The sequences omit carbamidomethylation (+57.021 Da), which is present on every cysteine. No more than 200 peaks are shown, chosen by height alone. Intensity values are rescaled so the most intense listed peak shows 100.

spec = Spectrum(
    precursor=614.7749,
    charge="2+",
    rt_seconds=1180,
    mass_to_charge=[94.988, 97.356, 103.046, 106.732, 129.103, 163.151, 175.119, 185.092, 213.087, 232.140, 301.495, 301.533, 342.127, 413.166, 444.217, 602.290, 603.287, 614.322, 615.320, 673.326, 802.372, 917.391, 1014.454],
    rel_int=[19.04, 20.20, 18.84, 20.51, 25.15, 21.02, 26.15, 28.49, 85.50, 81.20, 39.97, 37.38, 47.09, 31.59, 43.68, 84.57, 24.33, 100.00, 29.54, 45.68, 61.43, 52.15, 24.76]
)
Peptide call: VDPDEASAPDGR - confident, 99%
Matched intensity: 63%
Cleavages seen: 8 of 11
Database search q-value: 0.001
Residues the ladder does not order: V1-D2, S7-A8, P9-D10
Assigned peaks: 213.087 is internal-DP, 602.290 is y6, 232.140 is y2, 802.372 is y8, 917.391 is y9, 342.127 is internal-PDE, 673.326 is y7, 444.217 is y4, 413.166 is internal-PDEA, 185.092 is internal-DP-CO, 175.119 is y1, 1014.454 is y10

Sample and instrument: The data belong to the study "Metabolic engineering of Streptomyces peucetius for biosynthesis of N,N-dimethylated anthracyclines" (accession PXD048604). Taxon: Streptomyces peucetius subsp. caesius. Peptides were generated by digestion with trypsin. The instrument in this experiment was Q Exactive HF; ions were fragmented by HCD.